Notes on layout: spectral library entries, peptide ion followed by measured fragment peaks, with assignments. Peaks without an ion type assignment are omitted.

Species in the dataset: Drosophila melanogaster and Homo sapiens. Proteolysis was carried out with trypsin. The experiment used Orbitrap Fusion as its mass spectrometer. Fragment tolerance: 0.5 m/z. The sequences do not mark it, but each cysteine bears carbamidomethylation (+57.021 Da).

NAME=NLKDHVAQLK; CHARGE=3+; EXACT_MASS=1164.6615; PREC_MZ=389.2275
m/z (Th)	intensity	ion
110.21	160	Imm-H
129.07	1000	y1-H2O
147.09	265	y1
200.18	226	a2
260.23	127	y2
348.35	110	y6²⁺
354.30	90	b6²⁺
371.17	95	y3-NH3
459.28	249	y4
460.28	73	y4+i
469.64	188	y8²⁺
526.35	92	y9²⁺
558.16	81	y5
608.20	65	b5
END
Probability correct: 99%

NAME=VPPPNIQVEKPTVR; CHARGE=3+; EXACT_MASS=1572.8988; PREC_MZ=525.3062
m/z (Th)	intensity	ion
169.18	138	a2
175.12	50	y1
197.21	93	b2
460.06	274	y12³⁺
472.29	99	y4
473.28	19	y4+i
492.45	397	y13³⁺
535.31	21	y9²⁺
592.28	25	y10²⁺
640.96	241	y11²⁺
689.47	1000	y12²⁺
738.04	66	y13²⁺
END
Probability correct: 99%